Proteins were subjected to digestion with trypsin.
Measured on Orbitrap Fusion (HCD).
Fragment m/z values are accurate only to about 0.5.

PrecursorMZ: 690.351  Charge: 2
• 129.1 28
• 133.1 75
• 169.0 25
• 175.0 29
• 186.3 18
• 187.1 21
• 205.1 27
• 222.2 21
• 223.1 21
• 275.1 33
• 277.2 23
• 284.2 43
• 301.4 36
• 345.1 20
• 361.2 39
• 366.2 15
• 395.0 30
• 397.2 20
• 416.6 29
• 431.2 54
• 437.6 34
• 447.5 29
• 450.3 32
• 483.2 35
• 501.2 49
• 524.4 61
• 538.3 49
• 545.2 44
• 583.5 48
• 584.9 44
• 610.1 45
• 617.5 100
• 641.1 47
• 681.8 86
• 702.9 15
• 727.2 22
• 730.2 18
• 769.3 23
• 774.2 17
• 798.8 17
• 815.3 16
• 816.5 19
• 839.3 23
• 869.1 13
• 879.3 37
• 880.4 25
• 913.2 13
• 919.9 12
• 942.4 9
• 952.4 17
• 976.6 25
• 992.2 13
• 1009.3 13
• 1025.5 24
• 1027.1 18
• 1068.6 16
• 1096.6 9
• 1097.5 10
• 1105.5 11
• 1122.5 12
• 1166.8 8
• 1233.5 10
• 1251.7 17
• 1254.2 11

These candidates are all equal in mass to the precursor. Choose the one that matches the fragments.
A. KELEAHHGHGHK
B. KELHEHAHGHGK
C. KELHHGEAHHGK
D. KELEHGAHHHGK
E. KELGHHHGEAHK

E

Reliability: very strong
Identified fragments: y2+ at 284.2; y7+ at 815.3; y8+ at 952.4; y9+ at 1009.3; y10+ at 1122.5; y11+ at 1251.7; b7+ at 839.3; b9+ at 1025.5; b10+ at 1096.6; b11+ at 1233.5; y1-H2O+ at 129.1; y10-NH3+ at 1105.5; a10+ at 1068.6; b11++ or y11-H2O++ at 617.5